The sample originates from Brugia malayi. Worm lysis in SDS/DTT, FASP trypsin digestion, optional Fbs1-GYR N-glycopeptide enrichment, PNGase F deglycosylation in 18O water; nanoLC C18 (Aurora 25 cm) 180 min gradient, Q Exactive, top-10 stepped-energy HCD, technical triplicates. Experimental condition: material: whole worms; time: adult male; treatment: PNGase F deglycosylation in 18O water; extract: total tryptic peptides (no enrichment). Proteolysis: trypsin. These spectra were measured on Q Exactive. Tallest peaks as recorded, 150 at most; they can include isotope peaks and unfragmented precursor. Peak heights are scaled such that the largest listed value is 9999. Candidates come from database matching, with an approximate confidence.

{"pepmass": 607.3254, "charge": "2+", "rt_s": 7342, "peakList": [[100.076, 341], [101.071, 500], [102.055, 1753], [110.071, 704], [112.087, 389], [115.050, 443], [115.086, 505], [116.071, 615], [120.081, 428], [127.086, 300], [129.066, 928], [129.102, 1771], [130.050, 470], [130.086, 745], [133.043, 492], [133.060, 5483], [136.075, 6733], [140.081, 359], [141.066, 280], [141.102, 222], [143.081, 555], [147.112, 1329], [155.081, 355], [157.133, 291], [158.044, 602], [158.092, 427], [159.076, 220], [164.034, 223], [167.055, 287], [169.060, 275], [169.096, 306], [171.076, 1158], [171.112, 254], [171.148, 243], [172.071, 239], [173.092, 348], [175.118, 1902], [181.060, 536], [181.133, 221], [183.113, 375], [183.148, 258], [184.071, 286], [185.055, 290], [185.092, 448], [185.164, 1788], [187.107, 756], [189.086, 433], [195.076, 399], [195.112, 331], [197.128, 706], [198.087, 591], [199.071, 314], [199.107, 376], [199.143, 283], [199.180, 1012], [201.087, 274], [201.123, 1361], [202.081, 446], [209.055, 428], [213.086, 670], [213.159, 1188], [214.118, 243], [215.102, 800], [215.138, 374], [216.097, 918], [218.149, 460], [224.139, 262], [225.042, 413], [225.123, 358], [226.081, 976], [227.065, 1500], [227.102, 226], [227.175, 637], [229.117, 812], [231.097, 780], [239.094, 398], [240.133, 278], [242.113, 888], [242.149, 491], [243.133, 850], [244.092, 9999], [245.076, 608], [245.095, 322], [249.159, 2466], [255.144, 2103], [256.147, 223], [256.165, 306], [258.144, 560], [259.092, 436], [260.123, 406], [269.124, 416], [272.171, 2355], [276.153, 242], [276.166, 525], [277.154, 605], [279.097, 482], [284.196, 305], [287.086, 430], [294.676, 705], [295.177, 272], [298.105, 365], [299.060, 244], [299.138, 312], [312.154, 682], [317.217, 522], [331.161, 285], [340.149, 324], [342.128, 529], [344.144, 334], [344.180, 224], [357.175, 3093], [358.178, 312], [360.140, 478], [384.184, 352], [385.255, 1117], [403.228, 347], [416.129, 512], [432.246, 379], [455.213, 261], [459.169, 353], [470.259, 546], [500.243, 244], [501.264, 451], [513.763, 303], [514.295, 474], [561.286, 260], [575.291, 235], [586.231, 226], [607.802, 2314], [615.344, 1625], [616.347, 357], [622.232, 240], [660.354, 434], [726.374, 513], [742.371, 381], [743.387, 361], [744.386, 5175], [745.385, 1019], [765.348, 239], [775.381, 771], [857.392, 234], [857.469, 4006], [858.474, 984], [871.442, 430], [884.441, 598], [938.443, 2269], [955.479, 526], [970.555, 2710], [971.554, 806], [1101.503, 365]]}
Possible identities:
- DQLIETEIPR (high, 99%)
Elemental formula: C52H88N14O19 | Calculated monoisotopic mass: 1212.6350 Da | Matched intensity: 39% | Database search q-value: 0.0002 | Protein: Major antigen (Bma-lfi-1.2, A0A4E9EQ38) | Position in protein: 1500-1509 | Species: Brugia malayi | Observed mass: 1212.636 Da | Order not shown by the fragments: D1-Q2
Peaks accounted for: 175.118 y1 +R, 272.171 y2 +P, 385.255 y3 +I, 514.295 y4 +E, 615.344 y5 +T, 744.386 y6 +E, 857.469 y7 +I, 970.555 y8 +L, 244.092 b2 +DQ, 357.175 b3 +L, 470.259 b4 +I, 158.092 y1-NH3, 255.144 y2-NH3, 726.374 y6-H2O, 226.081 b2-H2O, 227.065 b2-NH3, 340.149 b3-NH3, 216.097 a2, 342.128 internal ETE-H2O, 344.180 internal IET, 360.140 internal ETE, 101.071 Imm-Q, 102.055 Imm-E, 112.087 Imm-R-NH3, 245.095 b2 13C, 256.147 y2-NH3 13C, 358.178 b3 13C, 616.347 y5 13C, 745.385 y6 13C, 858.474 y7 13C, 971.554 y8 13C
Probably mixed in: STAAAAEISHEK (2+), giving 147.112 y1, 189.086 b2, 260.123 b3, 276.153 y2, 331.161 b4, 500.243 y4, 742.371 y6, 884.441 y8, 955.479 y9